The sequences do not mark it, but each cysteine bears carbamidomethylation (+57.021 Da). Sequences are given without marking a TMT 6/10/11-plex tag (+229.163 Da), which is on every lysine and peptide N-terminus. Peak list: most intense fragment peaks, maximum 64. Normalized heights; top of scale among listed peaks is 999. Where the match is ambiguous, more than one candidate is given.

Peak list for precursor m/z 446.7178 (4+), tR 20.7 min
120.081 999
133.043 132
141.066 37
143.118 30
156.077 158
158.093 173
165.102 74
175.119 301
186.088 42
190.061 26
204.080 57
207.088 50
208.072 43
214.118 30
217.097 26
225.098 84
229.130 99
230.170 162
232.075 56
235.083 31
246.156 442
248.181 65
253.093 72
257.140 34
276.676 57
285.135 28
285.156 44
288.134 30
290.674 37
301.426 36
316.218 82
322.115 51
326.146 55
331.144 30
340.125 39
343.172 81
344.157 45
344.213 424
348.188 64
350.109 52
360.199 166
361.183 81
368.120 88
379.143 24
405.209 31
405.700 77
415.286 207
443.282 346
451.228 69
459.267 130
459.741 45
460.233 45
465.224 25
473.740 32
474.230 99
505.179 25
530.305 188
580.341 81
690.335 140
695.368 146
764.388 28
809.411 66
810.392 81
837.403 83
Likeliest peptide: NVHDN(deam)HFCAVNAR (confidence 0.95)
Chemical formula: C72[13C]4H115N24[15N]O23S
Calculated monoisotopic mass: 1782.8423 Da
Share of listed intensity explained: 81%
Cleavages seen: 12 of 12
Residues the ladder does not order: none
Interpreted peaks:
- y1, 175.119
- y2, 246.156
- y3, 360.199
- y4, 459.267
- y5, 530.305
- y6, 690.335
- y7, 837.403
- b1, 344.213
- b2, 443.282
- b3, 580.341
- b3 2+, 290.674
- b4, 695.368
- b4 2+, 348.188
- b5, 810.392
- b5 2+, 405.700
- b6 2+, 474.230
- y1-NH3, 158.093
- y2-NH3, 229.130
- y3-NH3, 343.172
- y5-NH3 2+, 257.140
- b6-H2O 2+, 465.224
- a1, 316.218
- a2, 415.286
- NA internal, 186.088
- CA-CO internal, 204.080
- VN internal, 214.118
- HD-CO internal, 225.098
- CA internal, 232.075
- HD internal, 253.093
- HF internal, 285.135
- AVN internal, 285.156
- CAV internal, 331.144
- HDN(deam) internal, 368.120
- FCA internal, 379.143
- HDN(deam)H internal, 505.179
- F immonium, 120.081
- C(cam) immonium, 133.043
- intact tag, 230.170

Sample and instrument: The sample derives from Mus musculus. For digestion, trypsin was used. Instrument: Q Exactive HF (fragmentation by HCD).